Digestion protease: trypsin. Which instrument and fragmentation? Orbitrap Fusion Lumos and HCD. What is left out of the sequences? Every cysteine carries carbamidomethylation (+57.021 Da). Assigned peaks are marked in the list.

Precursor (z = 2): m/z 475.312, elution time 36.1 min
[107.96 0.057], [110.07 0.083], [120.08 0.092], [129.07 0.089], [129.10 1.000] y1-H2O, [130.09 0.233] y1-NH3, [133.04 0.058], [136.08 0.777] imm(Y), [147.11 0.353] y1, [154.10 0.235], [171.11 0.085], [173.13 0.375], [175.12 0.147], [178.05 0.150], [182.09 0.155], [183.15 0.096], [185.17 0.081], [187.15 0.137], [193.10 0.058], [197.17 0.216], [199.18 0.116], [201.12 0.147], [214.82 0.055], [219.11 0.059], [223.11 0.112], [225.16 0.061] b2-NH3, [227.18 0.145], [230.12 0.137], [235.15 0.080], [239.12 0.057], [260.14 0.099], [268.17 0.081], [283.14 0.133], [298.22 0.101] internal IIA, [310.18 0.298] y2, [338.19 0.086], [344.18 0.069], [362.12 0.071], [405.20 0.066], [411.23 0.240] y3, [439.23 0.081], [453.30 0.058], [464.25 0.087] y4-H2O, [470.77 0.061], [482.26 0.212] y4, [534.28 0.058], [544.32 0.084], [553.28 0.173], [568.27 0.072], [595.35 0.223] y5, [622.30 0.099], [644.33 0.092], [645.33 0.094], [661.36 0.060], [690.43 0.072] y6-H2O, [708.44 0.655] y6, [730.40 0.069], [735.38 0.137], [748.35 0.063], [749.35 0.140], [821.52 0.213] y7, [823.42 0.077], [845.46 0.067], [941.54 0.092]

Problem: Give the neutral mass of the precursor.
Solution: The value is 948.609 Da, the product of (m/z − 1.00728) and 2.

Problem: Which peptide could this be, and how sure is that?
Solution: KIIIATYK
ID confidence: 99%
Close rivals: -